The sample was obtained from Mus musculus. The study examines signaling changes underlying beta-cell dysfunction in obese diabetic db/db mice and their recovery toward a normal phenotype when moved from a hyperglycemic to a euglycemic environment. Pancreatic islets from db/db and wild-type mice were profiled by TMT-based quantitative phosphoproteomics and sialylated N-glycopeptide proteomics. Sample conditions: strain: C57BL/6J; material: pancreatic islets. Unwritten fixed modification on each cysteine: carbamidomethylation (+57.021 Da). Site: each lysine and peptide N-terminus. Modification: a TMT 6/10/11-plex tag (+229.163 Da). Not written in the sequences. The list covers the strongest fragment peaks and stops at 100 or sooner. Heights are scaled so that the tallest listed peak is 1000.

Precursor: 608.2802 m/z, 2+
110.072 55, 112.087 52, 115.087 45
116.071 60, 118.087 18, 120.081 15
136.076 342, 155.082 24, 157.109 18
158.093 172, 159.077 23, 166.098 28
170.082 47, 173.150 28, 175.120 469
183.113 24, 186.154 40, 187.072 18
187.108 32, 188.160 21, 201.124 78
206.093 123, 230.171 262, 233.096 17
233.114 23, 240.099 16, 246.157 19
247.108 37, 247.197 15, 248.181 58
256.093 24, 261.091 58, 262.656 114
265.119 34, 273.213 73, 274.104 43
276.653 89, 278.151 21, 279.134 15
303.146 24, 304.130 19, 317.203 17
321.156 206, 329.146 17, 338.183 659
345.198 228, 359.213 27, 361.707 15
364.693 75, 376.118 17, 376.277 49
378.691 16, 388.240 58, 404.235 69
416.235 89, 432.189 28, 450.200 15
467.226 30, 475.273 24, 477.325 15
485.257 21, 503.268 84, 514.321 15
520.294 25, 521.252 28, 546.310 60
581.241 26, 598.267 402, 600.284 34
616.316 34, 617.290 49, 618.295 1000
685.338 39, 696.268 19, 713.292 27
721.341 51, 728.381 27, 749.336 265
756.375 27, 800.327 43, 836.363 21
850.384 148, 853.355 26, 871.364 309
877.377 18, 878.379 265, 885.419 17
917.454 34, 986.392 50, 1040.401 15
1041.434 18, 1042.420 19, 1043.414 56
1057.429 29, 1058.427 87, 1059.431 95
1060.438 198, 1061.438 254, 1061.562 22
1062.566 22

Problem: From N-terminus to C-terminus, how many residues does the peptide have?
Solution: Residue count: 8.

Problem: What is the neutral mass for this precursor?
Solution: (m/z − 1.00728) × 2 = 1214.546 Da.

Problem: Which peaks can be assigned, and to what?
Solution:
175.12 y(1)
338.18 y(2)
467.23 y(3)
598.27 y(4)
713.29 y(5)
800.33 y(6)
871.36 y(7)
345.20 b(1)
416.24 b(2)
503.27 b(3)
618.30 b(4)
749.34 b(5)
878.38 b(6)
1041.43 b(7)
157.11 y(1)-H2O
158.09 y(1)-NH3
321.16 y(2)-NH3
450.20 y(3)-NH3
581.24 y(4)-NH3
696.27 y(5)-NH3
853.36 y(7)-H2O
485.26 b(3)-H2O
600.28 b(4)-H2O
317.20 a(1)
388.24 a(2)
475.27 a(3)
721.34 a(5)
850.38 a(6)
159.08 internal AS
233.10 internal ME-CO
256.09 internal ASN[Deamidated]-H2O
261.09 internal ME
274.10 internal ASN[Deamidated]
376.12 internal N[Deamidated]ME
112.09 immonium R-NH3
136.08 immonium Y
230.17 cleaved tag

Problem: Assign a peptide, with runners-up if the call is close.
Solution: N[Deamidated]ASN[Deamidated]MEYR, 99%